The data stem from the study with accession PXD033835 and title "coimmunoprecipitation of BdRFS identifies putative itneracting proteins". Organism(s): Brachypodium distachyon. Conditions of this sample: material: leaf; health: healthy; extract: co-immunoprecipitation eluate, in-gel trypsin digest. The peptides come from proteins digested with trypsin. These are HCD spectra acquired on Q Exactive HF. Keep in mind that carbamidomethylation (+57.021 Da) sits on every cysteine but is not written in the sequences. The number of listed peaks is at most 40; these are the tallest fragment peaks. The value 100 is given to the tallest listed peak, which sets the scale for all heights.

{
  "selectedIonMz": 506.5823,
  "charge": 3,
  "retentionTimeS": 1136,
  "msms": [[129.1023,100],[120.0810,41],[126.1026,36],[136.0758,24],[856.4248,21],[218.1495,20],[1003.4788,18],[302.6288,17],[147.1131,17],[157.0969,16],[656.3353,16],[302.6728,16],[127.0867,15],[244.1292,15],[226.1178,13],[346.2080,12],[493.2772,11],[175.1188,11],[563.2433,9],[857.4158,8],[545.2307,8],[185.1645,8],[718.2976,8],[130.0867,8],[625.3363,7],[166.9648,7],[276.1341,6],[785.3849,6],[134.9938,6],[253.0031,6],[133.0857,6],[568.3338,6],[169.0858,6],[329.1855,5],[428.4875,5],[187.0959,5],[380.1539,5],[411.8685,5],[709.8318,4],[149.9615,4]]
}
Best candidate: VGDDKFAEYFQAK (prob. 99%)
PTMs: none
Chemical formula: C70H100N16O22
Theoretical neutral mass: 1516.7198 Da
Mass error: +3.5 ppm
Share of listed intensity explained: 61%
Protein match: Fungal lipase-type domain-containing protein (LOC100843563, I1HLP5)
Residues: 384-396
Measured neutral mass: 1516.725 Da
Order taken from the database: D3-K5
What each peak is: 129.1023 a2, 120.0810 immonium F, 136.0758 immonium Y, 856.4248 y7, 218.1495 y2, 1003.4788 y8, 147.1131 y1, 157.0969 b2, 656.3353 y5, 244.1292 a3, 346.2080 y3, 493.2772 y4, 130.0867 y1-NH3, 276.1341 int(FQ), 785.3849 y6, 329.1855 y3-NH3, 709.8318 y12++